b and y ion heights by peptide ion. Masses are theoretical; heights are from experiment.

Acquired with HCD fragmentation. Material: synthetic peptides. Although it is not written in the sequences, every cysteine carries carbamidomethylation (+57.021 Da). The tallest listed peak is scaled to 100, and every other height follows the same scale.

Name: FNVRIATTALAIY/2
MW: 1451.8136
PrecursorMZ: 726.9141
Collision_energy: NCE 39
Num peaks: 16
182.081 21 y1
262.119 9 b2
295.165 16 y2
351.208 4 b6++
361.187 3 b3
401.732 3 b7++
452.256 5 b8++
487.775 3 b9++
517.288 8 b4
630.372 4 b5
701.409 11 b6
802.457 8 b7
903.505 18 b8
974.542 100 b9
1087.626 32 b10
1158.663 43 b11

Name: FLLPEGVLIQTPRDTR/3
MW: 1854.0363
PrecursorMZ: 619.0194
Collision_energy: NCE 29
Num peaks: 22
175.119 1 y1
261.160 36 b2
276.167 24 y2
373.201 1 y6++
374.244 4 b3
391.194 1 y3
437.230 1 y7++
471.297 1 b4
493.773 2 y8++
550.315 4 y9++
599.849 1 y10++
628.359 15 y11++
644.347 1 y5
692.881 9 y12++
741.407 100 y13++
745.395 1 y6
756.429 1 b7
797.949 17 y14++
854.491 1 y15++
873.454 1 y7
986.538 1 y8
1099.622 1 y9

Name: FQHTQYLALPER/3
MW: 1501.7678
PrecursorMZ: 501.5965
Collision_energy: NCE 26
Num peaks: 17
175.119 13 y1
201.111 9 y3++
257.653 4 y4++
304.162 3 y2
321.653 3 b5++
401.214 93 y3
403.185 9 b6++
459.727 5 b7++
495.246 7 b8++
514.298 35 y4
585.336 100 y5
642.299 10 b5
698.420 17 y6
805.363 32 b6
861.483 7 y7
918.447 8 b7
989.484 18 b8

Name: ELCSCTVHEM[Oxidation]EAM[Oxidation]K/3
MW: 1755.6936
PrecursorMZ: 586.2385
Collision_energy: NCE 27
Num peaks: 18
147.113 2 y1
243.134 6 b2
294.148 4 y2
365.185 2 y3
403.165 2 b3
454.186 8 y7++
494.228 1 y4
503.720 5 y8++
554.244 14 y9++
634.259 29 y10++
641.263 1 y5
677.775 100 y11++
757.791 71 y12++
770.306 5 y6
814.333 3 y13++
907.365 6 y7
1006.433 2 y8
1107.481 1 y9

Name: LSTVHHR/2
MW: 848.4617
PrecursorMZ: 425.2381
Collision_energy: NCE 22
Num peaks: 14
175.119 25 y1
201.123 25 b2
274.656 10 y4++
302.171 8 b3
312.178 37 y2
325.180 79 y5++
368.696 100 y6++
401.239 4 b4
449.237 73 y3
538.298 15 b5
548.305 29 y4
649.353 56 y5
675.357 14 b6
736.385 34 y6

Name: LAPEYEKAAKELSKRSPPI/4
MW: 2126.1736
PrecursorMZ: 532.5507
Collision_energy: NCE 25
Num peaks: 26
132.102 1 y1
185.128 13 b2
229.155 1 y2
326.207 1 y3
392.737 1 y7++
413.239 1 y4
432.926 1 y12+++
449.279 1 y8++
475.624 1 y13+++
513.801 1 y9++
518.638 1 y14+++
569.341 1 y5
572.321 1 b15+++
572.993 2 y15+++
577.848 1 y10++
613.367 1 y11++
616.007 3 y16+++
648.358 100 y17+++
666.034 1 b18+++
672.037 10 y18+++
672.364 12 b12++
712.933 1 y13++
777.454 1 y14++
784.468 1 y7
858.986 2 y15++
923.507 1 y16++

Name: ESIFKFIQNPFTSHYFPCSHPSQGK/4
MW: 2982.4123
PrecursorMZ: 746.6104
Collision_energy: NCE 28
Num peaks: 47
147.113 11 y1
204.134 9 y2
217.082 22 b2
258.642 6 y5++
327.172 6 y6++
330.166 23 b3
332.193 4 y3
419.225 8 y4
477.234 9 b4
482.219 14 y12+++
497.274 7 b8++
499.230 41 y9++
511.230 14 y13+++
516.278 100 y5
544.912 7 y14+++
554.295 16 b9++
572.764 21 y10++
605.329 8 b5
626.286 70 y16+++
653.337 6 y6
654.296 20 y11++
664.300 22 y17+++
706.987 10 y18+++
722.825 30 y12++
740.369 13 y7
744.681 8 y19+++
752.398 19 b6
766.341 29 y13++
793.704 20 y20+++
816.865 47 y14++
823.388 7 b20+++
836.402 22 y21+++
865.482 16 b7
885.425 29 y22+++
890.399 16 y15++
900.399 6 y8
920.457 11 b15++
923.120 10 y23+++
938.925 67 y16++
946.443 12 b24+++
993.540 11 b8
993.991 9 b16++
995.947 25 y17++
997.452 48 y9
1059.976 8 y18++
1107.583 18 b9
1144.520 14 y10

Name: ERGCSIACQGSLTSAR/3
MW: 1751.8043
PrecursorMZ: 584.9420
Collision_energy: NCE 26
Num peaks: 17
333.188 5 y3
352.163 5 b6++
387.682 5 b7++
434.236 28 y4
490.235 23 y9++
525.753 4 y10++
547.320 24 y5
560.237 5 b10++
590.235 18 b5
634.352 32 y6
691.373 100 y7
703.319 43 b6
774.356 71 b7
819.432 47 y8
934.387 16 b8
979.463 23 y9
1050.500 16 y10

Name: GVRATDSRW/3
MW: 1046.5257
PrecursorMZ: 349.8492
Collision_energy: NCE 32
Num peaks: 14
157.097 5 b2
205.097 14 y1
313.198 34 b3
344.175 18 b7++
361.198 11 y2
384.235 12 b4
446.225 21 y7++
448.230 100 y3
485.283 7 b5
495.759 7 y8++
563.257 43 y4
600.310 4 b6
664.305 6 y5
735.342 4 y6

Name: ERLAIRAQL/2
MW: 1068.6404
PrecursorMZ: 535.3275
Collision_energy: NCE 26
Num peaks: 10
132.102 4 y1
286.151 5 b2
370.232 6 b6++
405.751 6 b7++
469.780 21 b8++
470.272 12 b4
470.806 100 y8++
583.356 4 b5
600.383 5 y5
784.504 22 y7

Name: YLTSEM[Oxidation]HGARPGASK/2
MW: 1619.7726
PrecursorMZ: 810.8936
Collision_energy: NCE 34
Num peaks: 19
147.113 6 y1
234.145 7 y2
277.155 54 b2
378.202 12 b3
440.741 10 y9++
459.256 55 y5
615.357 26 y6
622.296 35 y12++
672.820 100 y13++
686.394 12 y7
694.325 11 b13++
729.362 23 y14++
737.841 9 b14++
743.416 90 y8
880.475 66 y9
1027.510 22 y10
1156.553 10 y11
1243.585 9 y12
1344.632 25 y13